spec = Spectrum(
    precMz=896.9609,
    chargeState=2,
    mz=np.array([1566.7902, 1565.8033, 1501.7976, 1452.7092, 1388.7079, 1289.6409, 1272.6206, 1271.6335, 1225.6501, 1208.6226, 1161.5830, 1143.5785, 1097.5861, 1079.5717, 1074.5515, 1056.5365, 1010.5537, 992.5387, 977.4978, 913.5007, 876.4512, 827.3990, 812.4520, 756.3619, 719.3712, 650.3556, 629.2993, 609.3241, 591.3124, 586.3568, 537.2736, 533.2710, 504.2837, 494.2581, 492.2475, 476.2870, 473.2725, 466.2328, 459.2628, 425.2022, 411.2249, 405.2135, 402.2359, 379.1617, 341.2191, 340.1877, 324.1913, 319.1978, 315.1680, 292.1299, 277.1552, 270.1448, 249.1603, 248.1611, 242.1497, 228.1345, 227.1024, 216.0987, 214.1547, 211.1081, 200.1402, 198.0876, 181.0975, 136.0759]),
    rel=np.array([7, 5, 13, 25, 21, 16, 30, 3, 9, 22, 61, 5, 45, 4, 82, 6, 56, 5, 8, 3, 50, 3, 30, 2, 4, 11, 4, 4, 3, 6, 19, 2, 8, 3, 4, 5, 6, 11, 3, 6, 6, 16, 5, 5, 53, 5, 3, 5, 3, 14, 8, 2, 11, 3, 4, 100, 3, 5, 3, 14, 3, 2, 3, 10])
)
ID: VQLYQSPTPELAM[+15.9949]ATK (very strong, 99%)
Precursor error: -0.2 ppm; Intensity explained: 93%; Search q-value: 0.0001; Precursor neutral mass: 1791.907 Da; Residues the ladder does not order: V1-Q2, P9-E10, T15-K16
Ions assigned: 248.1611 y2 +TK; 319.1978 y3 +A; 466.2328 y4 +M[+15.9949]; 537.2736 y5 +A; 650.3556 y6 +L; 876.4512 y8 +PE; 977.4978 y9 +T; 1074.5515 y10 +P; 1161.5830 y11 +S; 1289.6409 y12 +Q; 1452.7092 y13 +Y; 1565.8033 y14 +L; 228.1345 b2 +VQ; 341.2191 b3 +L; 504.2837 b4 +Y; 719.3712 b6 +QS; 1143.5785 b10; 402.2359 y4-CH4SO; 473.2725 y5-CH4SO; 586.3568 y6-CH4SO; 812.4520 y8-CH4SO; 913.5007 y9-CH4SO; 1010.5537 y10-CH4SO; 1056.5365 y10-H2O; 1097.5861 y11-CH4SO; 1225.6501 y12-CH4SO; 1271.6335 y12-H2O; 1272.6206 y12-NH3; 1388.7079 y13-CH4SO; 1501.7976 y14-CH4SO; 211.1081 b2-NH3; 324.1913 b3-NH3; 200.1402 a2; 476.2870 a4; 198.0876 int QS-H2O; 214.1547 int QL-CO; 216.0987 int QS; 227.1024 int PE; 242.1497 int QL; 249.1603 int LY-CO; 277.1552 int LY; 292.1299 int YQ; 340.1877 int PEL; 379.1617 int YQS; 405.2135 int QLY; 411.2249 int PELA; 425.2022 int PTPE; 492.2475 int LYQS; 533.2710 int QLYQ; 609.3241 int PTPELA; 629.2993 int PELAM[+15.9949]A; 136.0759 imm. Y

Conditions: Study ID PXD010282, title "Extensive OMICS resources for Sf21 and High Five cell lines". Species in the dataset: Spodoptera frugiperda and Trichoplusia ni. Conditions of this sample: strain: High Five; material: cells; extract: tryptic peptides, high pH reversed-phase prefractionated; method: MaxQuant Andromeda peak list, HCD FTMS. Cleavage enzyme: trypsin. Fragment m/z values are singly charged equivalents where a charge could be assigned, and as recorded otherwise.